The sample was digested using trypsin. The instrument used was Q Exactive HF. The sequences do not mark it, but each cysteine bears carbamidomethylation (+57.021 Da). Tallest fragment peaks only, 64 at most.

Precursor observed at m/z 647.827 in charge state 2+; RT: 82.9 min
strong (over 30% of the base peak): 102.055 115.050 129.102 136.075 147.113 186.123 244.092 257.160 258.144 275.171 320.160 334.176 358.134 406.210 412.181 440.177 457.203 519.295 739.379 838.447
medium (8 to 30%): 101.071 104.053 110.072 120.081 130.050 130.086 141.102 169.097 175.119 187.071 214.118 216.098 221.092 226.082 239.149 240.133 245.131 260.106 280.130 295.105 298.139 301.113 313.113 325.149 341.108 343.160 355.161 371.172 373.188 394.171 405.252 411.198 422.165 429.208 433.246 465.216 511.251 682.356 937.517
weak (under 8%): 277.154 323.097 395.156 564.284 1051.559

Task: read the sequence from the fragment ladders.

Converting the precursor at m/z 647.827 (2+) to neutral mass gives 1293.639 Da.

Stepping through the y ions from the C-terminus, beginning from water plus a proton (19.018):
y1 147.113: +128.095 = K
y2 275.171: +128.058 = Q
y3 406.210: +131.039 = M
y4 519.295: +113.085 = L/I
y5 682.356: +163.061 = Y
y6 739.379: +57.023 = G
y7 838.447: +99.068 = V
y8 937.517: +99.070 = V
y9 1051.559: +114.042 = N
The whole peptide (MH+) lies 243.09 above the last y ion, matching a mass that would fit D + Q, or E + N, or G + W

Starting from a proton (1.007), the b series reads from the N-terminus:
b(n) 115.050: +114.043 = tentatively N, or G + G
b(n) 244.092: +129.042 = E
b(n) 358.134: +114.042 = N
b(n) 457.203: +99.069 = V

The steps fix {114.043}ENVVGYLMQK, where a mass stands for residues that they leave open. Leu and Ile weigh the same, so both are written L.

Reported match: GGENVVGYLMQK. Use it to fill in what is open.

Gap 114.043 -> GG (114.043)
Whole peptide: calculated 1293.639 Da, measured 1293.639.

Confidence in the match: 99%
Matched peaks: 838.447 = y7 | 739.379 = y6 | 406.210 = y3 | 244.092 = b3 | 258.144 = y2-NH3 | 334.176 = internal GYL | 102.055 = immonium E | 275.171 = y2 | 115.050 = b2 | 257.160 = y2-H2O | 457.203 = b5 | 186.123 = internal NV-CO | 440.177 = b5-NH3 | 136.075 = immonium Y | 129.102 = y1-H2O | 147.113 = y1 | 358.134 = b4 | 519.295 = y4 | 320.160 = internal VGY | 214.118 = internal NV | 260.106 = internal MQ | 429.208 = a5 | 341.108 = b4-NH3 | 226.082 = b3-H2O | 187.071 = internal GE | 104.053 = immonium M | 682.356 = y5 | 130.086 = y1-NH3 | 221.092 = internal GY | 433.246 = internal VGYL | 465.216 = internal GYLM | 301.113 = internal GEN | 101.071 = immonium Q | 343.160 = internal ENV | 937.517 = y8 | 216.098 = a3 | 245.131 = internal LM | 373.188 = internal LMQ | 325.149 = internal ENV-H2O | 1051.559 = y9 | 277.154 = internal YL